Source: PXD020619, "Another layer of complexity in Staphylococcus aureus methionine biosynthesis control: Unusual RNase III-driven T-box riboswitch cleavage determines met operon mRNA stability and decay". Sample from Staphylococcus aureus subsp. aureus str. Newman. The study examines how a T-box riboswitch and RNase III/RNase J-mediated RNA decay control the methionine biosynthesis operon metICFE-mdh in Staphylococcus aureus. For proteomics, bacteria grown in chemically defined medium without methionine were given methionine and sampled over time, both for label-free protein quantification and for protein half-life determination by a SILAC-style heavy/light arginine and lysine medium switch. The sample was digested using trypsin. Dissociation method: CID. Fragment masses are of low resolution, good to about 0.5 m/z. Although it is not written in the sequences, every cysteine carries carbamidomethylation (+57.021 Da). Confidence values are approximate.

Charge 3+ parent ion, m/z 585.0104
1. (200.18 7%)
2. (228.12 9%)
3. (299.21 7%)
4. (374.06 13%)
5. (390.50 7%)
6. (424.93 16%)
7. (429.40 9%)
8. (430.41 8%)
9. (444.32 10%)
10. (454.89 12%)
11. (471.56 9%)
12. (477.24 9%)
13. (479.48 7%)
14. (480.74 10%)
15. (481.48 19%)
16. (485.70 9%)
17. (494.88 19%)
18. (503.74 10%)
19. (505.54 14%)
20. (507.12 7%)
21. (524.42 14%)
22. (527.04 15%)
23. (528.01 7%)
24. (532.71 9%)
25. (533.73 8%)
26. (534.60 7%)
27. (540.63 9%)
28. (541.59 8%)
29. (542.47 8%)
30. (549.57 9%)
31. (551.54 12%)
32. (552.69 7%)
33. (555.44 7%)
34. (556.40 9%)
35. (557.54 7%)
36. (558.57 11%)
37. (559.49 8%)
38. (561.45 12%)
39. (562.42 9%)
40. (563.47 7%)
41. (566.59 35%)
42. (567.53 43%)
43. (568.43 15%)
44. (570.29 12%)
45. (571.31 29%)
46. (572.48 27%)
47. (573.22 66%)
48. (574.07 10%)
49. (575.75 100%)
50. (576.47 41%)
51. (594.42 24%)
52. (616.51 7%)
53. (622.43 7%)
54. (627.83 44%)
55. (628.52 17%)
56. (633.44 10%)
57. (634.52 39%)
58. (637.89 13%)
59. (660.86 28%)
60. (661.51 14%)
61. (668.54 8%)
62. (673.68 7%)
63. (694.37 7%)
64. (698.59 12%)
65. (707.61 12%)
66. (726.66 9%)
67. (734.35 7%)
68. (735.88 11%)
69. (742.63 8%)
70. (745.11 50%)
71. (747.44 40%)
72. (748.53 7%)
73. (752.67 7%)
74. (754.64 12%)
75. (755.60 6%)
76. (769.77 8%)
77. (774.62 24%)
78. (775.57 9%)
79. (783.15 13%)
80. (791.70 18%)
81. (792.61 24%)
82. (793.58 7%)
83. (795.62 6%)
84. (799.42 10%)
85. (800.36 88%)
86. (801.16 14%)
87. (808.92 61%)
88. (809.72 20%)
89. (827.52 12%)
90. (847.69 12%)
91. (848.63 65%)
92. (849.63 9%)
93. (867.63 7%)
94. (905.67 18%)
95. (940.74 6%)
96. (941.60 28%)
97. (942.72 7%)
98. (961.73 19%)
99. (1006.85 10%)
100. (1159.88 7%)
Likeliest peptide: K[Label:13C(6)15N(2)]QTIDPTLTLEDVK[Label:13C(6)15N(2)]K[Label:13C(6)15N(2)]
Probability: 0.99
Formula: C58[13C]18H133N13[15N]6O26
Precursor mass error: -0.1 ppm
Intensity explained: 34%
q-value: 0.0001
Protein match: RNA polymerase sigma factor SigA (sigA, P0A0I8)
Position in protein: 10-24
Taxon: Staphylococcus aureus
Precursor neutral mass: 1752.009 Da
Residues whose order the peaks leave open: T3-I4, P6-T7, V13-K14
Marked peaks: 390.50 = y3, 424.93 = y7++, 479.48 = b4, 481.48 = y8++, 505.54 = y4, 576.47 = b5-H2O, 594.42 = b5, 634.52 = y5, 637.89 = y11++, 745.11 = y13++, 747.44 = y6, 748.53 = y6 M+1, 792.61 = b7, 793.58 = b7 M+1, 800.36 = b14++, 808.92 = y14++, 848.63 = y7, 849.63 = y7 M+1, 905.67 = b8, 961.73 = y8, 1159.88 = y10